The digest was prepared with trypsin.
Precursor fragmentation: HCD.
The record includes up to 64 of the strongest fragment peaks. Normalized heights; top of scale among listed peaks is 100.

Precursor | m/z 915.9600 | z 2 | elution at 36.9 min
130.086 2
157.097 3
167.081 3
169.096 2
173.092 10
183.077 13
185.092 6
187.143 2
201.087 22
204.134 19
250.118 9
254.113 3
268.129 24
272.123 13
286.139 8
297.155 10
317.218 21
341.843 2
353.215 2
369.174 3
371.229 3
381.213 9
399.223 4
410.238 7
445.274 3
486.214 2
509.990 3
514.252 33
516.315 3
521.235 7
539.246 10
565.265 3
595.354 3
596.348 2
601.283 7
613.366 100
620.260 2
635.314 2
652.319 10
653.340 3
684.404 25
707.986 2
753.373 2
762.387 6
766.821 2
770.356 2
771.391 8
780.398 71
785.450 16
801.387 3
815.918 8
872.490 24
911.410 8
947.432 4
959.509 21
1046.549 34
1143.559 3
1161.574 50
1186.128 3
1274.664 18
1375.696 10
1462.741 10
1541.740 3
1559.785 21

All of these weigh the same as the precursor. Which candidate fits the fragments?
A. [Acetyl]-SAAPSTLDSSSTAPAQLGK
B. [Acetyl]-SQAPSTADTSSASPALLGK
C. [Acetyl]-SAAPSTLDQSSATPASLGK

[Acetyl]-SAAPSTLDSSSTAPAQLGK, candidate A.

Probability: 0.99
What each peak is: y2 (204.134), y3 (317.218), y4 (445.274), y5 (516.315), y6 (613.366), y7 (684.404), y8 (785.450), y9 (872.490), y10 (959.509), y11 (1046.549), y12 (1161.574), y13 (1274.664), y14 (1375.696), y15 (1462.741), y16 (1559.785), y16 2+ (780.398), y17 2+ (815.918), b2 (201.087), b3 (272.123), b4 (369.174), y1-NH3 (130.086), y6-NH3 (596.348), y12-H2O (1143.559), y16-H2O 2+ (771.391), b2-H2O (183.077), b3-H2O (254.113), b6-H2O (539.246), b7-H2O (652.319), a2 (173.092), internal PS-CO (157.097), internal PS-H2O (167.081), internal AP (169.096), internal PS (185.092), internal PST-H2O (268.129), internal PST (286.139), internal PAQ (297.155), internal PSTL (399.223), internal PAQL (410.238), internal PSTLD (514.252), internal PSTLDS (601.283)